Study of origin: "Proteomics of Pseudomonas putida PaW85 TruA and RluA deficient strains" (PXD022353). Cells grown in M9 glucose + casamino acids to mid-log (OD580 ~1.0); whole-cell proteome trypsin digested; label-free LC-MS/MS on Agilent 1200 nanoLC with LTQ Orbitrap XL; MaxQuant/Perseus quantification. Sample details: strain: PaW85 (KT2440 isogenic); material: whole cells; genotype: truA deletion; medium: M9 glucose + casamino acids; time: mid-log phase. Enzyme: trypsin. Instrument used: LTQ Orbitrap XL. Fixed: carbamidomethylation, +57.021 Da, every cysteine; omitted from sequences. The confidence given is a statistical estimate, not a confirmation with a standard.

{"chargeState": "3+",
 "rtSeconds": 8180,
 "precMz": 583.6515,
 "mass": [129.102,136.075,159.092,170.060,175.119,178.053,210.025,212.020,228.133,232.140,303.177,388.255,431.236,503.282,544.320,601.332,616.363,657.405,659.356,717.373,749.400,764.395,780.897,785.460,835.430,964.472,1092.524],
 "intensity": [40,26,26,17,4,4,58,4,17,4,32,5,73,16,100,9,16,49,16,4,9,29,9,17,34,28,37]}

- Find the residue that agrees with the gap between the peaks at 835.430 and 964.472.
  The peaks are 129.042 apart, matching glutamate (E) with residue mass 129.043.

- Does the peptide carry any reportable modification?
  No.

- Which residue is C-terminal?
  R, that is, arginine.

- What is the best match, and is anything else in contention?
  TTRELYAEQLIQAGR 90%

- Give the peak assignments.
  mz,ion
136.075,Y immonium
175.119,y1
232.140,y2
303.177,y3
431.236,y4
544.320,y5
601.332,b5
657.405,y6
764.395,b6
785.460,y7
835.430,b7
964.472,b8
1092.524,b9

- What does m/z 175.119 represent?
  Assignment for m/z 175.119: y1, i.e. the last residue (R), charge 1+.

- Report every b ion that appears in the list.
  b5, b6, b7, b8 and b9.

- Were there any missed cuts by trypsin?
  Uncut after R3; total 1.

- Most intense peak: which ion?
  m/z 544.320 is due to y5, that is, the last 5 residues (IQAGR), charge 1+.